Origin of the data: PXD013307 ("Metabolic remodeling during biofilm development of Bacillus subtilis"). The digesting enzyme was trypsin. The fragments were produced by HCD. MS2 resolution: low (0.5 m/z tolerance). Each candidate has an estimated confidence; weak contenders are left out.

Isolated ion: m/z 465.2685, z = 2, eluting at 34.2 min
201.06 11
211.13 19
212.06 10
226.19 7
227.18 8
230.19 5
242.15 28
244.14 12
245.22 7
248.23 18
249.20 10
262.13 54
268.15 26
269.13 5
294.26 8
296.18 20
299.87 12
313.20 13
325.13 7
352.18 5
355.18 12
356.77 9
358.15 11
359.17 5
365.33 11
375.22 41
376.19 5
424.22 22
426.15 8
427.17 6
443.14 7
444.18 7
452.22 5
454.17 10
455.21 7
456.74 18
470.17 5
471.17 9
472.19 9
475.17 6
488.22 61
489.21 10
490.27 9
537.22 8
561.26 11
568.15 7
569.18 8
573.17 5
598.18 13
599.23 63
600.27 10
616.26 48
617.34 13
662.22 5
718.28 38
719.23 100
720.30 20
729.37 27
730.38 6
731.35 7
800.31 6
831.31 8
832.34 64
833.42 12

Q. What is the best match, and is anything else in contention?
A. EAIQLLDK
Match confidence: 0.99

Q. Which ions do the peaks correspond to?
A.
599.23: y5-NH3
488.22: y4
262.13: y2
616.26: y5
375.22: y3
729.37: y6
424.22: b4-H2O
296.18: b3-H2O
617.34: y5 isotope
358.15: y3-NH3
365.33: y6++
201.06: b2
489.21: y4 isotope
600.27: y5-NH3 isotope
471.17: y4-NH3
537.22: b5-H2O
730.38: y6 isotope
470.17: y4-H2O
376.19: y3 isotope

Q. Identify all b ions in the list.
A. b2.

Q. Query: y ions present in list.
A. y2, y3, y4, y5 and y6.

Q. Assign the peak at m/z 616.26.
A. The identity of the m/z 616.26 peak is y5: the last 5 residues (QLLDK), charge 1+.